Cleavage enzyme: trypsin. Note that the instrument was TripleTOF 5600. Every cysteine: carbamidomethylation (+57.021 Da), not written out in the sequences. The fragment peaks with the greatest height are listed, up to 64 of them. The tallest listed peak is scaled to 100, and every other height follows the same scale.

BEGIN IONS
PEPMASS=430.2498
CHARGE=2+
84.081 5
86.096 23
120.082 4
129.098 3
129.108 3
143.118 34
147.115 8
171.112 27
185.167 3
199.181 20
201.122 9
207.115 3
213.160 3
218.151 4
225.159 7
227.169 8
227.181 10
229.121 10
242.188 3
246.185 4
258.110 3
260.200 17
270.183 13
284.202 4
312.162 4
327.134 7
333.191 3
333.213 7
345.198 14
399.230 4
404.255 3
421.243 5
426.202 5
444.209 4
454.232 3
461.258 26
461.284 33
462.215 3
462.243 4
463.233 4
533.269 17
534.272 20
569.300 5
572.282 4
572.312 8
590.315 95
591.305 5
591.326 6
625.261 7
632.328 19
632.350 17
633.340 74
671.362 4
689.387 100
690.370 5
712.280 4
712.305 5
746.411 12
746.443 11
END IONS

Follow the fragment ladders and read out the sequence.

The precursor m/z of 430.2498 at charge 2+ translates to a neutral mass of 858.485 Da.

We read the y series from the C-terminus, starting from water plus a proton (19.018):
y1 147.115: +128.097 = K
y2 246.185: +99.070 = V
y3 333.213: +87.028 = S
y4 404.255: +71.042 = A
y5 461.284: +57.029 = G
y6 590.315: +129.031 = E
y7 689.387: +99.072 = V
Whole peptide (MH+) minus the last y ion: 170.11 = possibly A + V, or G + L/I (order not shown)

Take a proton (1.007) as the start and read the b series from the N-terminus:
b2 171.112: +170.105 = possibly A + V, or G + L/I (order not shown)
b3 270.183: +99.071 = V
b4 399.230: +129.047 = E

Combined: (170.105 Da)VEGASVK. These steps give only the mass of each gap.

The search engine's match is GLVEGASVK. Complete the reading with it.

GL weighs 170.106, for the gap of 170.105.
Whole peptide: calculated 858.481 Da, measured 858.485.

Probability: 99%
Identified fragments: imm K-17 (84.08), imm L/I (86.10), a2 (143.12), y1 (147.12), b2 (171.11), int. LV-28 (185.17), int. LV (213.16), int. VE (229.12), a3 (242.19), y2 (246.19), int. EGA (258.11), b3 (270.18), y3 (333.21), y7^2+ (345.20), b4 (399.23), y4 (404.26), prec-18^2+ (421.24), y5 (461.28), y6-18 (572.31), y6 (590.32), y7-18 (671.36), y7 (689.39)